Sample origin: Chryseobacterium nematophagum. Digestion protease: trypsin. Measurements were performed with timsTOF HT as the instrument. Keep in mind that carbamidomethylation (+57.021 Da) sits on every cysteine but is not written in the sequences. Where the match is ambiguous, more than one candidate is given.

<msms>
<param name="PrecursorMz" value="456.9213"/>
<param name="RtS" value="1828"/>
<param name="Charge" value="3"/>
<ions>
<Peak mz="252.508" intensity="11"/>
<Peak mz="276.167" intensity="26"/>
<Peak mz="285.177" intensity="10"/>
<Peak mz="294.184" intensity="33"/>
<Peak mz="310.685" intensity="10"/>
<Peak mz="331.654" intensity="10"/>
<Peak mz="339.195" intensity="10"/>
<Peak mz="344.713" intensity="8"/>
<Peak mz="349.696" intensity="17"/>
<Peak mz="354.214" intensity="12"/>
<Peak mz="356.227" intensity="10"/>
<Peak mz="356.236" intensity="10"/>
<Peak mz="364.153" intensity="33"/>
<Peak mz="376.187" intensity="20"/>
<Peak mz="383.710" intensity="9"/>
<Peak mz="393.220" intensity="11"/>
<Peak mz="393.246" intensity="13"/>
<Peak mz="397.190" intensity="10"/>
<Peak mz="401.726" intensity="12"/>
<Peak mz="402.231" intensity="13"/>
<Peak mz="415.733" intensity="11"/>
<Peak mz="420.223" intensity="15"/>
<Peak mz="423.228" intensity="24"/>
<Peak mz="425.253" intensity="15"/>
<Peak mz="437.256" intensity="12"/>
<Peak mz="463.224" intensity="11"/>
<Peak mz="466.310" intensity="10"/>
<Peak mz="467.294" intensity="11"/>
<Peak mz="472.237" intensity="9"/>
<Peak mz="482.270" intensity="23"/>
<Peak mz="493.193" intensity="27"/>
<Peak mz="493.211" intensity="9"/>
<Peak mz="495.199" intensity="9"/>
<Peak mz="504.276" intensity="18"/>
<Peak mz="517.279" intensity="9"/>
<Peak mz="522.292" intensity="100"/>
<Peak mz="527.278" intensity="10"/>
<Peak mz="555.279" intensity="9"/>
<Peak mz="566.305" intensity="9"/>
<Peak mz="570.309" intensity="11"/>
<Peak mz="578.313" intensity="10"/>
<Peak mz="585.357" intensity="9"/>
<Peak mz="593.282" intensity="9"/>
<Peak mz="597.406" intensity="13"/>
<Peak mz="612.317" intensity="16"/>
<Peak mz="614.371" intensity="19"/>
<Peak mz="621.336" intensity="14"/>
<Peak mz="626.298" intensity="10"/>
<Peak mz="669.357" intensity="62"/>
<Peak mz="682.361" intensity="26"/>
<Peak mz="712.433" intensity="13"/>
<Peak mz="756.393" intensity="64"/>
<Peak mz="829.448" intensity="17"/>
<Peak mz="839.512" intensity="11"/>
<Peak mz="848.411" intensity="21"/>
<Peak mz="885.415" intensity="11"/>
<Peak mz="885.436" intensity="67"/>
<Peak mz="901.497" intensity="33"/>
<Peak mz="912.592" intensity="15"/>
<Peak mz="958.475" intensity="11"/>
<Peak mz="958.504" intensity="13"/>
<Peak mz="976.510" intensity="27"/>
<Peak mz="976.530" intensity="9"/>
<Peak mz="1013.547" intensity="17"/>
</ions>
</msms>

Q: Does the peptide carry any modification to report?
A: Modifications to report: none.

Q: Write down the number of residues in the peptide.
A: 11 residues long.

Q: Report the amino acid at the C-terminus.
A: That is lysine (K).

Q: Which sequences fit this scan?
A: KNKIESFEVFK
ID confidence: very high

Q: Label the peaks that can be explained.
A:
  522.292 y4
  885.436 y7
  756.393 y6
  669.357 y5
  294.184 y2
  364.153 int. ESF
  493.193 int. ESFE
  976.510 b8
  376.187 int. FEV
  612.317 y10-NH3 2+
  393.246 y3
  958.504 b8-H2O
  354.214 b3-NH3
  467.294 b4-NH3
  466.310 b4-H2O
  356.227 int. NKI

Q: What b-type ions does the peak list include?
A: b8.